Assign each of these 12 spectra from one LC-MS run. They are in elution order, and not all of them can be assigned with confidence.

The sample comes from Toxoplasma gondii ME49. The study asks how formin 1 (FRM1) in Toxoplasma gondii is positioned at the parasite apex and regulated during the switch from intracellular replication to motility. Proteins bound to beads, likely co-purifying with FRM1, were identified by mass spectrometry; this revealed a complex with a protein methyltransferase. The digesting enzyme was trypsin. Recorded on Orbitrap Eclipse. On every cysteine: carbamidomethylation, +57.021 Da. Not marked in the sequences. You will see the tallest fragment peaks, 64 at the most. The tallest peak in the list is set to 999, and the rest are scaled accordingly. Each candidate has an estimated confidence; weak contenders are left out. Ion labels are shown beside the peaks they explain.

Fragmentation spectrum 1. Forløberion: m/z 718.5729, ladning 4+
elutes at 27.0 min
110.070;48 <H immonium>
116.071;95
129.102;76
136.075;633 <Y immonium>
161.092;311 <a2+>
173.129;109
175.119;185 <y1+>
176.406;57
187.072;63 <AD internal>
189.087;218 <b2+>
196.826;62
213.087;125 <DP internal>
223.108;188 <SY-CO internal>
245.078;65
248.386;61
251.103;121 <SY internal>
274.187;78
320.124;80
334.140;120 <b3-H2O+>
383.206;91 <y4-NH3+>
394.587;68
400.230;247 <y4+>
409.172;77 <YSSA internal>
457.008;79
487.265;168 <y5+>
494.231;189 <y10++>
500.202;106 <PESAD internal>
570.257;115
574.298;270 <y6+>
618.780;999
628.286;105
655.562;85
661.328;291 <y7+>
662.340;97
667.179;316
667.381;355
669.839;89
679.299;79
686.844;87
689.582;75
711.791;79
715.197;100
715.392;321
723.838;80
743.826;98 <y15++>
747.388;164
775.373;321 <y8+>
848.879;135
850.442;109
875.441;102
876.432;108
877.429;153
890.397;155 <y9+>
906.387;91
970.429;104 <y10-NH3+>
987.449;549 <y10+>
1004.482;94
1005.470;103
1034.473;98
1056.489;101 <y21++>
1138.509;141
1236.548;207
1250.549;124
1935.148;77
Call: TSYSSAYSSSHVKPESADPDNSSSPGAR [fairly confident]
Molecular formula: C118H179N35O49

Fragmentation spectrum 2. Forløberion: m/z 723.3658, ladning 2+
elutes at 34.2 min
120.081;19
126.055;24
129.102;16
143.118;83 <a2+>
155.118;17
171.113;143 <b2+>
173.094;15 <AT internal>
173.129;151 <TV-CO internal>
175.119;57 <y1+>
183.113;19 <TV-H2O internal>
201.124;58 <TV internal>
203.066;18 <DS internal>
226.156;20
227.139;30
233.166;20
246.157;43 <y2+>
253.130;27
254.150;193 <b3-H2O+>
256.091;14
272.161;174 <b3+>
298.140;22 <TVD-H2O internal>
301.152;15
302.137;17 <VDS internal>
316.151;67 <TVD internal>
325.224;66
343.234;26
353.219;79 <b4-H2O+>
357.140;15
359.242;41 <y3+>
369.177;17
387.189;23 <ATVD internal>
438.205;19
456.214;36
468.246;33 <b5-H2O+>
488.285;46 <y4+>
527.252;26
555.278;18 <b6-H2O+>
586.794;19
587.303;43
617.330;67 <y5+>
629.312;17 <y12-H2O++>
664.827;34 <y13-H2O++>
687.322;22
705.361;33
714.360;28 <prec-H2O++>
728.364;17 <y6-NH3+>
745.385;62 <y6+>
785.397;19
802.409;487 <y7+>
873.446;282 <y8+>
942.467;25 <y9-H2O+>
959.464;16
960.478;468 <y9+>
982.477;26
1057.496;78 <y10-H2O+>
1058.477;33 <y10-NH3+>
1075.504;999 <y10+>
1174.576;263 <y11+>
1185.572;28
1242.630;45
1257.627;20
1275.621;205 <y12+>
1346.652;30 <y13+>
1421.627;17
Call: VATVDSAGQEELAR [confident]
Molecular formula: C59H100N18O24

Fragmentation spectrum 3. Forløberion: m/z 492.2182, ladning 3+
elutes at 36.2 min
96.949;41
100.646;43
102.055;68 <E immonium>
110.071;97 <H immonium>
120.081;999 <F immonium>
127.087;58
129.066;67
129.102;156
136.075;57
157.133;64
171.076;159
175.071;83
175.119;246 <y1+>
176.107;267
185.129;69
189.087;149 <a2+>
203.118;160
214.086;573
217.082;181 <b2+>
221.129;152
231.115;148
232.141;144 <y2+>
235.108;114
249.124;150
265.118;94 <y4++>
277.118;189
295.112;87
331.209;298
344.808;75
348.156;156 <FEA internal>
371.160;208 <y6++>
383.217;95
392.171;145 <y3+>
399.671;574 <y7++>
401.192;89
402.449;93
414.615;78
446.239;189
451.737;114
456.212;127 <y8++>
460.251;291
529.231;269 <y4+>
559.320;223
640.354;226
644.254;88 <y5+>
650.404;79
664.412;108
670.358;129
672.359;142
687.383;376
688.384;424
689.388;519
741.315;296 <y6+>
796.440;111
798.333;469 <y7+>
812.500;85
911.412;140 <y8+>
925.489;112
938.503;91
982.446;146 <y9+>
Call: TDFEALGPDHCGR [confident]
Molecular formula: C61H91N19O22S
Probable co-eluting peptide: FM(ox)QLDVGR, charge 2, m/z 491.24; its peaks: 295.112 b2+ | 331.209 y3+ | 446.239 y4+ | 559.320 y5+ | 687.383 y6+

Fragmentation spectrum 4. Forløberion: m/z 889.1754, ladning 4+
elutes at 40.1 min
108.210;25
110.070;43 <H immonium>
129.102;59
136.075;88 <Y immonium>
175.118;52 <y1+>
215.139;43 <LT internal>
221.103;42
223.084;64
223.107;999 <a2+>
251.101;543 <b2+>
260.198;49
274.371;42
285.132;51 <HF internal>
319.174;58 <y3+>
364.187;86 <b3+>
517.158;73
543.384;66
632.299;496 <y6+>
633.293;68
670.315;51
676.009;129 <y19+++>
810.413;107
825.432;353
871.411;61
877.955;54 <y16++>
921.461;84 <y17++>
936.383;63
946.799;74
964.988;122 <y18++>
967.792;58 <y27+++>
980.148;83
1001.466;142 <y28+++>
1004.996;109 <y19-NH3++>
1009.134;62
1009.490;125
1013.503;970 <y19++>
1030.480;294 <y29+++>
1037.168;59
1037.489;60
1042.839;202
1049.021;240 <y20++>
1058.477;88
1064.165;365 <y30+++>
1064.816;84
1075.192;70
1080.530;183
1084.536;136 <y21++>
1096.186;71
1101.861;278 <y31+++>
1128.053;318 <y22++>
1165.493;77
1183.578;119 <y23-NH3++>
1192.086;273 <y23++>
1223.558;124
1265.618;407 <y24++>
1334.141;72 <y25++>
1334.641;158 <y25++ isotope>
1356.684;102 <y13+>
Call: SYLTSTSM(ox)HFQSAAPSSQNRPGSLQNKPSESGR [confident]
Molecular formula: C147H233N47O54S

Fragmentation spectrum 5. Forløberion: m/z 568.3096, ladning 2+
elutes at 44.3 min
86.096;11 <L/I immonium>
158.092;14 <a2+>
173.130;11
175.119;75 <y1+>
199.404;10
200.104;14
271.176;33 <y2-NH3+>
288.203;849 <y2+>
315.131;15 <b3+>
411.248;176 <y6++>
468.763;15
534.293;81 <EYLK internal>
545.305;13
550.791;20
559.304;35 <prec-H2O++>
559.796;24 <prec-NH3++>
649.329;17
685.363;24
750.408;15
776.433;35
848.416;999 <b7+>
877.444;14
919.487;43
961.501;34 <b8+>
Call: GQEYLKELR [leaning]

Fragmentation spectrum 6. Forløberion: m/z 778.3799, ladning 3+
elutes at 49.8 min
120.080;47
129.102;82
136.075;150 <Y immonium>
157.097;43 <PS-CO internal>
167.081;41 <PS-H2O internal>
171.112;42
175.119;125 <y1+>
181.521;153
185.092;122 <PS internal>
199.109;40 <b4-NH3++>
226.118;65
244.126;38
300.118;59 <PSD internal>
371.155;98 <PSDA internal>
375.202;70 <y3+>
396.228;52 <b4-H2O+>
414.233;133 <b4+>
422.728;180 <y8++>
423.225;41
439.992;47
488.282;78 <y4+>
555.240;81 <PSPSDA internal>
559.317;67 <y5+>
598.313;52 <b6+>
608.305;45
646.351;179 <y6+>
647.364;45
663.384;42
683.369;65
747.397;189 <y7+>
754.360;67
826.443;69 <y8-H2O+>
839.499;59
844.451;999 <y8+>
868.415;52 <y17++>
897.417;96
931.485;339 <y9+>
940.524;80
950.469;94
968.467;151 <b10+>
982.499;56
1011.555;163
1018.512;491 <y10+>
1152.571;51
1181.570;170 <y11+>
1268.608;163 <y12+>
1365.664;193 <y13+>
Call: VDKAPSPSDAPSYSSPTSAIAER [confident]
Molecular formula: C99H157N27O38

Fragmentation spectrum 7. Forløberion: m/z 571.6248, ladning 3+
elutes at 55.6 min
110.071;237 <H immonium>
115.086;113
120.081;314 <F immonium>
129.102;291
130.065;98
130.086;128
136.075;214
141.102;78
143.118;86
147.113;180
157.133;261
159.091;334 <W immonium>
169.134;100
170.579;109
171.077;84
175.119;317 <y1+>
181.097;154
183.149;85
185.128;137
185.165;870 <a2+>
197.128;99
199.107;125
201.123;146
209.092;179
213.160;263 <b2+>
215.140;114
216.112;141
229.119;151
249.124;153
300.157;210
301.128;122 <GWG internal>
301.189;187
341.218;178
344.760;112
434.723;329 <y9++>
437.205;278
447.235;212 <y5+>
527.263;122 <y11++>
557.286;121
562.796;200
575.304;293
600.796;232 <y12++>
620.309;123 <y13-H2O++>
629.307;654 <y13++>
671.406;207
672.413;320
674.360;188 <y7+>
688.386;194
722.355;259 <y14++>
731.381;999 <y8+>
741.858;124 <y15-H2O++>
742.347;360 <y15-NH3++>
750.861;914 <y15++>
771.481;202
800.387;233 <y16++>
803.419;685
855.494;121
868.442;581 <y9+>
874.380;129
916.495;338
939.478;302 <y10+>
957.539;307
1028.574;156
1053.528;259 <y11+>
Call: LVGWGFNAHGQVGTGGR [confident]
Molecular formula: C76H113N25O21

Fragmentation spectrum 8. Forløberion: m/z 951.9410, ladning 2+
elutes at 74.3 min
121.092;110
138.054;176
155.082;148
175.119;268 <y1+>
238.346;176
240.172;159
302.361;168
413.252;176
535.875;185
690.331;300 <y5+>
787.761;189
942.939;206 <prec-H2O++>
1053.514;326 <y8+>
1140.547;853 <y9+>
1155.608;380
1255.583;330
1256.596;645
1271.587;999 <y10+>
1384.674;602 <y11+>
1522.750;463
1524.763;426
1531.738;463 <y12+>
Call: GDAGAFLMSTYVYHNTR [fairly confident]
Molecular formula: C84H123N23O26S

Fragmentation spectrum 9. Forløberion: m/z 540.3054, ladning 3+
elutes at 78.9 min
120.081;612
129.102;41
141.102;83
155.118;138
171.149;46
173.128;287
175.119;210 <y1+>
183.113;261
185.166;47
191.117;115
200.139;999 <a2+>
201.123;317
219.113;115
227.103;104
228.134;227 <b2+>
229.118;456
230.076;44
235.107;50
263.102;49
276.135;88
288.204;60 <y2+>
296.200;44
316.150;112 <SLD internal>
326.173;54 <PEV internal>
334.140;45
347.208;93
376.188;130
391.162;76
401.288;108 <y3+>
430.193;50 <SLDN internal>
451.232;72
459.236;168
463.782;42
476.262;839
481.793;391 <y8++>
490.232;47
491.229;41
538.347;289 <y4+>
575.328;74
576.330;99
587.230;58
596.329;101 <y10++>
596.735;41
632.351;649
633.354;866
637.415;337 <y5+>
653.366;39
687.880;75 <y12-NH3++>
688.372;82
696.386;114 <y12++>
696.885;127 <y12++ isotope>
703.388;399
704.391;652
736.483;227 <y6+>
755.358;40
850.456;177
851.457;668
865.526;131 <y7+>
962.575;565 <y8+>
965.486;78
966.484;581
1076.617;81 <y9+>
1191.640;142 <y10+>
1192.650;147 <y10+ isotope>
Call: NISLDNPEVVHLLR [fairly confident]
Molecular formula: C71H119N21O22
Probable co-eluting peptide: IDFAGVPGFR, charge 2, m/z 539.79; its peaks: 229.118 b2+ | 376.188 b3+ | 476.262 y4+ | 575.328 y5+ | 632.351 y6+ | 703.388 y7+ | 850.456 y8+ | 965.486 y9+

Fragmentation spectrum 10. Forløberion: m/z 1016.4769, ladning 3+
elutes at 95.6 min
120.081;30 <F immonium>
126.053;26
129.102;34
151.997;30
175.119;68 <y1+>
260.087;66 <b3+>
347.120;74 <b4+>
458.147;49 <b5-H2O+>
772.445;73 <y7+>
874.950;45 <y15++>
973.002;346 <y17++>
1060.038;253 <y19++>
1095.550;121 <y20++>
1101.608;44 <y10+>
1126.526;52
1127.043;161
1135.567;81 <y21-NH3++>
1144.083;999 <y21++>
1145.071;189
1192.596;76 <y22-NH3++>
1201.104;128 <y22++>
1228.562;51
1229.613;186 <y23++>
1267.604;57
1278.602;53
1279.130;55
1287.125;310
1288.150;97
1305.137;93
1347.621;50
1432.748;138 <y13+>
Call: SGDSENGNPASSPVCRPSFSLEAWALGVR [fairly confident]
Molecular formula: C129H199N39O45S

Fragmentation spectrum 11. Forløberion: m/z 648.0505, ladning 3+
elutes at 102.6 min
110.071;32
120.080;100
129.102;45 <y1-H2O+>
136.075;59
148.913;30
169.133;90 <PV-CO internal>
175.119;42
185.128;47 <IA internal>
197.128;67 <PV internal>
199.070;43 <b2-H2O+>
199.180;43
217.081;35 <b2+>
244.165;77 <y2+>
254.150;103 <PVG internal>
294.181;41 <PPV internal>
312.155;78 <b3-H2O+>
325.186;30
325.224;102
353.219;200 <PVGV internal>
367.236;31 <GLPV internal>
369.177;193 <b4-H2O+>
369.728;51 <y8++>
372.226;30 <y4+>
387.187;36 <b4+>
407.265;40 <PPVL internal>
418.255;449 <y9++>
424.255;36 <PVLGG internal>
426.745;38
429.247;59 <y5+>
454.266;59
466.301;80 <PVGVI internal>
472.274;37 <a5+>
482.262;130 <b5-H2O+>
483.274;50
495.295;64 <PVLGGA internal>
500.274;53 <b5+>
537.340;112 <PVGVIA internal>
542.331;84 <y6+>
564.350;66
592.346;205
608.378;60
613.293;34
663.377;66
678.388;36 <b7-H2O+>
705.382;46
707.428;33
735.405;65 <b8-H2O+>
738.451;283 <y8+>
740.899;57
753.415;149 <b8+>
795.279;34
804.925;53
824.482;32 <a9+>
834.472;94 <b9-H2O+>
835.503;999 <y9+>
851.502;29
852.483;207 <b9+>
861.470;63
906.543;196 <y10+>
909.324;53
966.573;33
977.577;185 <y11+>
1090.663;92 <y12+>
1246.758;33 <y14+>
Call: ESLGLPVGVIAAPPVLGGAPK [confident]
Molecular formula: C90H152N22O25

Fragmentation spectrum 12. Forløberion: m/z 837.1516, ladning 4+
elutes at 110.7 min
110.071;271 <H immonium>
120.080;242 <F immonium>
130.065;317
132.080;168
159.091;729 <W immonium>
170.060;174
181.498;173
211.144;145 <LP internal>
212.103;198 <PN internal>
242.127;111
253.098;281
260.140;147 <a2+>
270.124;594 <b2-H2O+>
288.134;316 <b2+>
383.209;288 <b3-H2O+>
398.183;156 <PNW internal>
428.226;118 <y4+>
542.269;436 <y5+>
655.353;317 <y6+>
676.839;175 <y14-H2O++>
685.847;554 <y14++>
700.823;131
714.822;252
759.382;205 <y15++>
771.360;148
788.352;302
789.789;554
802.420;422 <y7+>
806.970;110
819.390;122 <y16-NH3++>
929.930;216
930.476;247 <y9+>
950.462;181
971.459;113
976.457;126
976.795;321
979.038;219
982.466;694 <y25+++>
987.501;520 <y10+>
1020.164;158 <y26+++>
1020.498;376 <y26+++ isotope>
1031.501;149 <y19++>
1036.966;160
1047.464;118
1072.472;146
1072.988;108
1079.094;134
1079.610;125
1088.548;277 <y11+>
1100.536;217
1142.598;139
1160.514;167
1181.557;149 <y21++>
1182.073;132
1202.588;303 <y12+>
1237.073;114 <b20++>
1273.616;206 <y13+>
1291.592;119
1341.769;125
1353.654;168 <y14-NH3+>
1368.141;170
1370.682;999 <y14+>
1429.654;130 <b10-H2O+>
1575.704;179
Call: WTLPNWWYHYLMHFPANTGGAFINSGHK [confident]
Molecular formula: C161H213N41O37S